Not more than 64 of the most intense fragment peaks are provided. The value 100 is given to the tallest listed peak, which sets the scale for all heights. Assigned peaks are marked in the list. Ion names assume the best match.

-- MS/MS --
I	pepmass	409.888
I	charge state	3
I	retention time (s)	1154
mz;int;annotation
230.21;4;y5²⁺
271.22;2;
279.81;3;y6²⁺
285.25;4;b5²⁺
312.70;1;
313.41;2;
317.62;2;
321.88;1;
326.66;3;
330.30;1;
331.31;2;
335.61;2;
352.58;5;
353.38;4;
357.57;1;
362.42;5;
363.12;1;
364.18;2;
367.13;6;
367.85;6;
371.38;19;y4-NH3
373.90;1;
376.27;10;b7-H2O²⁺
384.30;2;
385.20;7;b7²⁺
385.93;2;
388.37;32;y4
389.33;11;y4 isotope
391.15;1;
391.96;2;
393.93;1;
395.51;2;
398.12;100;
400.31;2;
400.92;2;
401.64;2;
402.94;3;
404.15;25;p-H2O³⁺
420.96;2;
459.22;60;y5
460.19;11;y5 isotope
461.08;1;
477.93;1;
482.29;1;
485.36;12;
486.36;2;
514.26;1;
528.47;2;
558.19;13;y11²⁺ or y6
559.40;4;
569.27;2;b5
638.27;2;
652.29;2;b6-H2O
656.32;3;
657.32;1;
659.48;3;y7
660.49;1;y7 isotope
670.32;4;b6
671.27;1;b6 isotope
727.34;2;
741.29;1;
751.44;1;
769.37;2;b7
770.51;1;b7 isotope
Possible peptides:
  LC[Carbamidomethyl]HASTVAGLAK (0.99)
Mods: carbamidomethylation on C2
Formula: C52H90N16O16S
Backbone bonds with an ion: 4 of 11
Observed mass: 1226.642 Da
Residues the ladder does not order: L1-S5, G9-K12

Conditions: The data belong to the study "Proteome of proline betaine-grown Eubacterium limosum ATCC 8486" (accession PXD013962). Sample: Eubacterium limosum. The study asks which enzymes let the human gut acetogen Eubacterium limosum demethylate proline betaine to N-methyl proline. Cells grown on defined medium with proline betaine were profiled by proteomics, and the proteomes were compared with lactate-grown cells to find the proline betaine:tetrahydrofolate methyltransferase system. Experimental condition: strain: ATCC 8486; material: cells; medium: defined medium with 50 mM proline betaine; treatment: growth substrate proline betaine. Peptides were produced with trypsin as the protease. The experiment used Orbitrap Fusion as its mass spectrometer. Fragments were measured at unit resolution, so match them within 0.5 m/z.